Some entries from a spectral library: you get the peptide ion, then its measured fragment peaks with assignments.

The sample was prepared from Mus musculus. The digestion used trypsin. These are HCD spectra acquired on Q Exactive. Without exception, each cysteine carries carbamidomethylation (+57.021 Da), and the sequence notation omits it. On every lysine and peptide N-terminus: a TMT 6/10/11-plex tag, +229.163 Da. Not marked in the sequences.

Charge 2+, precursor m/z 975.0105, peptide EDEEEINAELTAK
```text
productMz:100.097; RelativeIntensity:3
productMz:135.242; RelativeIntensity:2
productMz:144.077; RelativeIntensity:13
productMz:170.045; RelativeIntensity:2
productMz:172.071; RelativeIntensity:13
productMz:173.150; RelativeIntensity:8
productMz:176.159; RelativeIntensity:4
productMz:186.153; RelativeIntensity:3
productMz:188.160; RelativeIntensity:4
productMz:198.124; RelativeIntensity:3
productMz:230.170; RelativeIntensity:100; assignment:cleaved tag
productMz:230.181; RelativeIntensity:4
productMz:240.134; RelativeIntensity:3
productMz:241.082; RelativeIntensity:3
productMz:248.181; RelativeIntensity:4
productMz:257.161; RelativeIntensity:32
productMz:268.129; RelativeIntensity:8
productMz:285.156; RelativeIntensity:13
productMz:309.909; RelativeIntensity:2
productMz:331.217; RelativeIntensity:17; assignment:a1+
productMz:331.254; RelativeIntensity:3
productMz:351.167; RelativeIntensity:11
productMz:359.213; RelativeIntensity:27; assignment:b1+
productMz:369.177; RelativeIntensity:3
productMz:376.276; RelativeIntensity:69; assignment:y1+
productMz:388.118; RelativeIntensity:3
productMz:402.255; RelativeIntensity:3
productMz:447.313; RelativeIntensity:56; assignment:y2+
productMz:474.240; RelativeIntensity:74; assignment:b2+
productMz:548.361; RelativeIntensity:34; assignment:y3+
productMz:560.396; RelativeIntensity:7
productMz:575.287; RelativeIntensity:10; assignment:a3+
productMz:603.282; RelativeIntensity:21; assignment:b3+
productMz:661.445; RelativeIntensity:23; assignment:y4+
productMz:674.441; RelativeIntensity:3
productMz:704.326; RelativeIntensity:10; assignment:a4+
productMz:732.323; RelativeIntensity:26; assignment:b4+
productMz:783.484; RelativeIntensity:2
productMz:790.489; RelativeIntensity:8; assignment:y5+
productMz:803.482; RelativeIntensity:3
productMz:833.374; RelativeIntensity:12; assignment:a5+
productMz:861.367; RelativeIntensity:59; assignment:b5+
productMz:861.522; RelativeIntensity:16; assignment:y6+
productMz:866.445; RelativeIntensity:3
productMz:918.506; RelativeIntensity:10
productMz:946.453; RelativeIntensity:3
productMz:952.999; RelativeIntensity:3
productMz:958.546; RelativeIntensity:3; assignment:y7-NH3+
productMz:966.004; RelativeIntensity:3; assignment:precursor-H2O++
productMz:966.499; RelativeIntensity:15; assignment:precursor-NH3++
productMz:1088.491; RelativeIntensity:17; assignment:b7+
productMz:1088.632; RelativeIntensity:9
productMz:1115.696; RelativeIntensity:2
productMz:1159.526; RelativeIntensity:3; assignment:b8+
productMz:1160.534; RelativeIntensity:4
productMz:1187.375; RelativeIntensity:2
productMz:1260.578; RelativeIntensity:2; assignment:a9+
productMz:1288.577; RelativeIntensity:14; assignment:b9+
productMz:1347.738; RelativeIntensity:3
productMz:1573.111; RelativeIntensity:3
productMz:1775.859; RelativeIntensity:3
productMz:1791.859; RelativeIntensity:3
productMz:1792.870; RelativeIntensity:4
productMz:1794.880; RelativeIntensity:6
```
Match confidence: very high, 99%